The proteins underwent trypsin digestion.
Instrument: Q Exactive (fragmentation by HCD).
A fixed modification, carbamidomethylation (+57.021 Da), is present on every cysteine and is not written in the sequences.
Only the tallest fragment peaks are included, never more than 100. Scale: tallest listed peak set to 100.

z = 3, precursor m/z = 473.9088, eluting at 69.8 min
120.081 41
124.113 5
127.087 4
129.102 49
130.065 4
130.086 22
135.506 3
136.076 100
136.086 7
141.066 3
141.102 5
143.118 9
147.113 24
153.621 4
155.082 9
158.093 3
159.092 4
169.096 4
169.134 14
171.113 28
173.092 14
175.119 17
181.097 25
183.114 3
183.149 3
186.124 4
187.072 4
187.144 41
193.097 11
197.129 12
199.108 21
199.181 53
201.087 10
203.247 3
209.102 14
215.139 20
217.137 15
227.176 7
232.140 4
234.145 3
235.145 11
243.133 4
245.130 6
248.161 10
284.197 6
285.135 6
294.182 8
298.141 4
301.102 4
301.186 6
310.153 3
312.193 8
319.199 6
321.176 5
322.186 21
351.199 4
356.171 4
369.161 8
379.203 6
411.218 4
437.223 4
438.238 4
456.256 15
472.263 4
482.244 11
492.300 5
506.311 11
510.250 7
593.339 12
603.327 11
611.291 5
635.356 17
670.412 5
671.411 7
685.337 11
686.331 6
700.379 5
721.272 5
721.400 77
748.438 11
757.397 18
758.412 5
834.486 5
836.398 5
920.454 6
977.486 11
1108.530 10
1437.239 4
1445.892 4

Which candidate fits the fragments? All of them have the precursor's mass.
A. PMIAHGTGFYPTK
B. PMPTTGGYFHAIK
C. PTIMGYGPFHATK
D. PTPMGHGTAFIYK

Pick C, PTIMGYGPFHATK.

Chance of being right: 99%
Labelled peaks: y1 at 147.113, y2 at 248.161, y3 at 319.199, y4 at 456.256, y5 at 603.327, y6 at 700.379, y7 at 757.397, y7²⁺ at 379.203, y9 at 977.486, y10 at 1108.530, b2 at 199.108, b3 at 312.193, y1-H2O at 129.102, y1-NH3 at 130.086, y3-H2O at 301.186, b2-H2O at 181.097, b3-H2O at 294.182, b5-H2O at 482.244, a2 at 171.113, a3 at 284.197, int HAT at 310.153, int FHA at 356.171, imm. F at 120.081, imm. Y at 136.076